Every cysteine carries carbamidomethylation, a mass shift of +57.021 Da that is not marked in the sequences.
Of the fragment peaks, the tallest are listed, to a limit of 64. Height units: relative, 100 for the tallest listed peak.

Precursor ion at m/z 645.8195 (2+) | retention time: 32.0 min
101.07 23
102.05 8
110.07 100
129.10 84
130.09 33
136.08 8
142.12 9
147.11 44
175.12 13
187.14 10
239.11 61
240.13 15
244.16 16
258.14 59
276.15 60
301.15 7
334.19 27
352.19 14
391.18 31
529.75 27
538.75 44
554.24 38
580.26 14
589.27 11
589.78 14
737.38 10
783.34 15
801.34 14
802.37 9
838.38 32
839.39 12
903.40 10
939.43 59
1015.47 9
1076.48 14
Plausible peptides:
1) ITHTGQVYDEK: very high
PTMs: none
Calculated mass: 1289.6252 Da
Precursor mass error: -0.6 ppm
Source protein: NADH dehydrogenase [ubiquinone] iron-sulfur protein 6, mitochondrial (Ndufs6, P52503)
Location: 31-41
Protein's organism: Mus musculus
Observed mass: 1289.624 Da
Ion assignments: 147.11 -> y1 | 276.15 -> y2 | 391.18 -> y3 | 554.24 -> y4 | 838.38 -> y7 | 939.43 -> y8 | 1076.48 -> y9 | 538.75 -> y9++ | 589.27 -> y10++ | 352.19 -> b3 | 737.38 -> b7 | 1015.47 -> b9 | 129.10 -> y1-H2O | 130.09 -> y1-NH3 | 258.14 -> y2-H2O | 529.75 -> y9-H2O++ | 580.26 -> y10-H2O++ | 334.19 -> b3-H2O | 187.14 -> a2 | 239.11 -> int TH | 101.07 -> immonium Q | 102.05 -> immonium E | 110.07 -> immonium H | 136.08 -> immonium Y | 589.78 -> y10++ isotope

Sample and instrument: Material from Mus musculus was analysed. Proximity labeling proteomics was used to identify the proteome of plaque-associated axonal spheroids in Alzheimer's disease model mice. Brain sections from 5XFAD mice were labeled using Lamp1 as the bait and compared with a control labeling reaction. Sample details: treatment: proximity labeling with Lamp1 bait. Digestion was done with trypsin. Spectra from Q Exactive, fragmentation method HCD.